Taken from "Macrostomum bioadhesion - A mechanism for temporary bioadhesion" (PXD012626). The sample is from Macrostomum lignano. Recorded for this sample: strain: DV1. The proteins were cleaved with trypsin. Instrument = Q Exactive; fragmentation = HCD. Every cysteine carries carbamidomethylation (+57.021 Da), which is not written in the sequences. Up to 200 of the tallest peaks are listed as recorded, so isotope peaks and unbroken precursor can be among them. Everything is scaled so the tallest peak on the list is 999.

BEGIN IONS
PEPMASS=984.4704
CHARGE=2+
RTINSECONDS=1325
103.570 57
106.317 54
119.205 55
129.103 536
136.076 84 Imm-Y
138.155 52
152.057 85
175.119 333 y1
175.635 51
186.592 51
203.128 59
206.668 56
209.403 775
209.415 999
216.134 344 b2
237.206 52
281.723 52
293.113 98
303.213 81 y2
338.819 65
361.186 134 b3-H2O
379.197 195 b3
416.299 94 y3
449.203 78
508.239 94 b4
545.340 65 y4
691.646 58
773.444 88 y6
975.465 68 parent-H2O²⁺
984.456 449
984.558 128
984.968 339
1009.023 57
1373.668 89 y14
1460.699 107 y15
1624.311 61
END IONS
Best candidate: SKYESGGGGGGEEVEELKR, probability 99%
Molecular formula: C81H130N24O33
Precursor mass error: +1.5 ppm
Bond coverage: 9 of 18
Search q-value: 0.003
Observed mass: 1966.926 Da
Order not fixed by the main ion series: S1-K2, G6-E13, V14-E15